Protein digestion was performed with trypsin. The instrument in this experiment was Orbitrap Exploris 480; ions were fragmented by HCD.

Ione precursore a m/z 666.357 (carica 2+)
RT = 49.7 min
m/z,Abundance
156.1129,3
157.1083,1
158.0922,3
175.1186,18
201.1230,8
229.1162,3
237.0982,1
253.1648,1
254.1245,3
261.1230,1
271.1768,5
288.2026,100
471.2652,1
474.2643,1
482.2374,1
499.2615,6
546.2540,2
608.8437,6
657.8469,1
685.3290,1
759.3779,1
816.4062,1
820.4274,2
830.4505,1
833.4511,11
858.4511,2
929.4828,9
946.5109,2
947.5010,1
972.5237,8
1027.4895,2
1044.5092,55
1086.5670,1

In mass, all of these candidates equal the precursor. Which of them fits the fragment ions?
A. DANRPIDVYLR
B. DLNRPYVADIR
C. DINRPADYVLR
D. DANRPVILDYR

Answer: B
Count the b and y ions that match: 4 for A, 11 for B, 7 for C and 2 for D.

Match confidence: confident
Matched peaks:
y2 288.20
b9 1044.51
y1 175.12
y7 833.45
b8 929.48
a2 201.12
y8-NH3 972.52
y10²⁺ 608.84
b4 499.26
y2-NH3 271.18
y1-NH3 158.09
b2 229.12
internal-PYVAD 546.25
b9-NH3 1027.49
b7 858.45
a4 471.27
y9-NH3 1086.57
a7 830.45
b6 759.38
internal-PY 261.12
parent-NH3²⁺ 657.85
b4-NH3 482.24
y4 474.26
y1-H2O 157.11